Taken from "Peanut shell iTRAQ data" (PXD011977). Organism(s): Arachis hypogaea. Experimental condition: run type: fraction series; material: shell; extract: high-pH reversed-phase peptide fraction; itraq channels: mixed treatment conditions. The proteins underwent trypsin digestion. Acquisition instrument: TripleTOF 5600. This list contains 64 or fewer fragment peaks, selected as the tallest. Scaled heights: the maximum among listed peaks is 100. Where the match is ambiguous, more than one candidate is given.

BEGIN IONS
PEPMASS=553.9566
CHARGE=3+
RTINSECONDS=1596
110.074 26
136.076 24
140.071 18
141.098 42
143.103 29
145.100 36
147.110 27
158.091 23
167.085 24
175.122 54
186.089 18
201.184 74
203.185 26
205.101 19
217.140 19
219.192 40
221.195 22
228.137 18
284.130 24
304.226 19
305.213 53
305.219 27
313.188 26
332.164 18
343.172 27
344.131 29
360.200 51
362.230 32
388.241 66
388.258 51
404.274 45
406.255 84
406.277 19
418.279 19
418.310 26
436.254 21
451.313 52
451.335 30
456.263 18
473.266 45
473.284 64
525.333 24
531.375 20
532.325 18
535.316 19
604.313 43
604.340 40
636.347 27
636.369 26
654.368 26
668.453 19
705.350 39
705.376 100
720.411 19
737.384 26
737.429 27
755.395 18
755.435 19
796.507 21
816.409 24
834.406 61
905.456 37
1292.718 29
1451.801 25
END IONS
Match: [iTRAQ8plex]-TFTTAETMLNAR, 99%
Theoretical neutral mass: 1658.8605 Da | Precursor mass error: -7.5 ppm | Matched intensity: 36% | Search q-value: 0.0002
Explained peaks:
705.376 y6
406.255 b1
473.284 y4
834.406 y7
175.122 y1
305.213 cleaved tag
360.200 y3
604.313 y5
905.456 y8
343.172 y3-NH3
636.369 b3-H2O
654.368 b3
525.333 a2
816.409 y7-H2O
158.091 y1-NH3
535.316 b2-H2O
755.435 b4
456.263 y4-NH3